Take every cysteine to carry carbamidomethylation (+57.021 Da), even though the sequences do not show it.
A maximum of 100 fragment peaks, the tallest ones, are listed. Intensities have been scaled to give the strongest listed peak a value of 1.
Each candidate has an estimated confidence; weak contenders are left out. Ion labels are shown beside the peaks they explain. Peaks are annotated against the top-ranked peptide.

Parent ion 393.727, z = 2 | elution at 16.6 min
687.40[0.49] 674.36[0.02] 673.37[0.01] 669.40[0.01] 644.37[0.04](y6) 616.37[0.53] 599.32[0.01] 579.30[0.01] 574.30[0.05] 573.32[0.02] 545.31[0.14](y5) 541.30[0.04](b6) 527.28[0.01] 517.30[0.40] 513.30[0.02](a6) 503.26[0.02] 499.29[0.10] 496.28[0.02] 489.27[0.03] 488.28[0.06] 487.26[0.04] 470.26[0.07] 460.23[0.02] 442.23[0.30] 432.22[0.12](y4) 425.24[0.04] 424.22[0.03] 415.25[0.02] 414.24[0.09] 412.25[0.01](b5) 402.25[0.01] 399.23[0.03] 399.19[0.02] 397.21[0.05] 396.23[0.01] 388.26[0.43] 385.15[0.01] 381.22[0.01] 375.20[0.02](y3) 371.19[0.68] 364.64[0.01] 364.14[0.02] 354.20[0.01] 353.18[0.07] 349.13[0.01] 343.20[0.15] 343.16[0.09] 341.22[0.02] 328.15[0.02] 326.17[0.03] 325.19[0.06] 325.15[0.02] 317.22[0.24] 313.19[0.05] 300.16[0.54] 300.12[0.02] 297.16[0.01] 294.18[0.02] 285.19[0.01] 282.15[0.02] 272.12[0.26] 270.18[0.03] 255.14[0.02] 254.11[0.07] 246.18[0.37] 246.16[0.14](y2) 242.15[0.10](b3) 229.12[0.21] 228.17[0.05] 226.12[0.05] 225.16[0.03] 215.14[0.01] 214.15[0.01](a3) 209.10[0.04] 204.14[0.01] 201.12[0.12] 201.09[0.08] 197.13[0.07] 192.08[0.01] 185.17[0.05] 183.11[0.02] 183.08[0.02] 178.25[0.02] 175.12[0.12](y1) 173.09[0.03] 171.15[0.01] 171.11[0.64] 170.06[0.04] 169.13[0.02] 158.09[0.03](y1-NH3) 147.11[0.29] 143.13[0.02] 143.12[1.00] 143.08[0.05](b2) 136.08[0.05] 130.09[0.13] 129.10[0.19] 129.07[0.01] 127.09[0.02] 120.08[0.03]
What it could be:
- AAVLGEAR (very likely, 90%)
Modifications: none; Elemental formula: C33H59N11O11; Theoretical neutral mass: 785.4396 Da; Cleavages seen: 6 of 7; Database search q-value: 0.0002; Source protein: 4Fe-4S ferredoxin, iron-sulfur binding protein (Moth_0814, Q2RKA8); Residues: 116-123; Protein's organism: Moorella thermoacetica; Precursor neutral mass: 785.439 Da; Stretches of unproven order: none

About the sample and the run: Taxonomy: Moorella thermoacetica ATCC 39073. Recorded for this sample: strain: ATCC 39073. Enzyme: trypsin. Spectra from Orbitrap Fusion Lumos, fragmentation method HCD.